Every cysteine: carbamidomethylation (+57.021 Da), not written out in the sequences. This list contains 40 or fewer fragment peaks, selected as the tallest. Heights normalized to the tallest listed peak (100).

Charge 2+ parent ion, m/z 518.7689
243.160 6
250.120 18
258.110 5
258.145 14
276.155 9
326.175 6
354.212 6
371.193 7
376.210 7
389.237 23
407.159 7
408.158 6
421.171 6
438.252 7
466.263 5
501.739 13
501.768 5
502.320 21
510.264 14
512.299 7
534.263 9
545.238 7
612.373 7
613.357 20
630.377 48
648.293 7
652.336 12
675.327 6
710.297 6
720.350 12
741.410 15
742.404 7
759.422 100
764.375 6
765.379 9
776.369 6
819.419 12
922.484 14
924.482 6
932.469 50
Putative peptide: NYEQIIEK, high, 99%
Modifications: none; Chemical formula: C46H73N11O16; Theoretical neutral mass: 1035.5237 Da; Error: -0.4 ppm; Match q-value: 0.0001; Residues whose order the peaks leave open: E7-K8
Peaks accounted for: 276.155 (y2 +EK), 389.237 (y3 +I), 502.320 (y4 +I), 630.377 (y5 +Q), 759.422 (y6 +E), 922.484 (y7 +Y), 407.159 (b3 +NYE), 648.293 (b5 +QI), 258.145 (y2-H2O), 612.373 (y5-H2O), 613.357 (y5-NH3), 741.410 (y6-H2O), 742.404 (y6-NH3), 250.120 (a2), 258.110 (EQ internal), 371.193 (EQI internal), 421.171 (YEQ internal)

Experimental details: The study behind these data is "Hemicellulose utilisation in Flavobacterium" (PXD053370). The sample was taken from Flavobacterium sp. F52. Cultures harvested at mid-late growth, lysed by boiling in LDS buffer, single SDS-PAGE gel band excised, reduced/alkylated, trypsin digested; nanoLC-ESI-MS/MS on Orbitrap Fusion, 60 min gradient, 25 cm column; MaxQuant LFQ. Digestion enzyme: trypsin. Which instrument? Orbitrap Fusion.